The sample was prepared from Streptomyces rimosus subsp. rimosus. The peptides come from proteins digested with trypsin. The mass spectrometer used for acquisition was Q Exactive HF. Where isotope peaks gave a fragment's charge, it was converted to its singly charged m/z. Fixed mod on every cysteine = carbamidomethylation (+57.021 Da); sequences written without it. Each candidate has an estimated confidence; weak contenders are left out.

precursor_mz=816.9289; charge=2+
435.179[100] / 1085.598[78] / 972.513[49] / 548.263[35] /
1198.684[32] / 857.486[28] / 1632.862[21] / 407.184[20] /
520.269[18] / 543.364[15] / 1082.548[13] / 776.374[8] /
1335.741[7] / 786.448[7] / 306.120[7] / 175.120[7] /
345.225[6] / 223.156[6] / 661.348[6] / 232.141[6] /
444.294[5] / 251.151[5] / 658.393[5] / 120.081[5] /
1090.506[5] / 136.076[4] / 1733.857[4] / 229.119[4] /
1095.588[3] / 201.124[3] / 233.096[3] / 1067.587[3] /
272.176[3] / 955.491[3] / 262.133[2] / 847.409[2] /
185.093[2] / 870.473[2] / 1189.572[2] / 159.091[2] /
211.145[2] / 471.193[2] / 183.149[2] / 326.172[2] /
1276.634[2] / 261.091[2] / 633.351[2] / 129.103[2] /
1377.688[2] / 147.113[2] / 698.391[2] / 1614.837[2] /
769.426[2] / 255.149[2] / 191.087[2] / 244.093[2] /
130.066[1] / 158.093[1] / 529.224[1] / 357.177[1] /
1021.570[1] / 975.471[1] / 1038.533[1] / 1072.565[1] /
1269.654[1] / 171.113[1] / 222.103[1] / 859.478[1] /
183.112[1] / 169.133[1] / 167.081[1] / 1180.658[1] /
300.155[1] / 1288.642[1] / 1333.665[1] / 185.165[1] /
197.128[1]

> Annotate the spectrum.
- b3, 435.18
- y10, 1085.60
- y9, 972.51
- b4, 548.26
- y11, 1198.68
- y8, 857.49
- precursor, 1632.86
- a3, 407.18
- a4, 520.27
- y5, 543.36
- b6, 776.37
- y12, 1335.74
- y7, 786.45
- y1, 175.12
- y3, 345.23
- int. HI-CO, 223.16
- b5, 661.35
- y2, 232.14
- y4, 444.29
- int. HI, 251.15
- y6, 658.39
- b9, 1090.51
- int. ID, 229.12
- int. ID-CO, 201.12
- y10-H2O, 1067.59
- y9-NH3, 955.49
- b7, 847.41
- b10, 1189.57
- imm(W), 159.09
- a5, 633.35
- y7-NH3, 769.43
- int. QD, 244.09
- y1-NH3, 158.09
- b8, 975.47
- int. LG, 171.11
- int. IDA, 300.16
- b11, 1288.64

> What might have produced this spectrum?
(pyro)-QWHIIDAQDVVLGR
Confidence: almost certain

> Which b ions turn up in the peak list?
b3, b4, b5, b6, b7, b8, b9, b10 and b11.

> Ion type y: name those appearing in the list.
y1, y2, y3, y4, y5, y6, y7, y8, y9, y10, y11 and y12.

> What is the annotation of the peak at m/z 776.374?
m/z: 776.374 | Ion: b6 | Description: the first 6 residues (QWHIID), charge 1+

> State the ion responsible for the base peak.
m/z 435.179 = b3; the first 3 residues (QWH), charge 1+.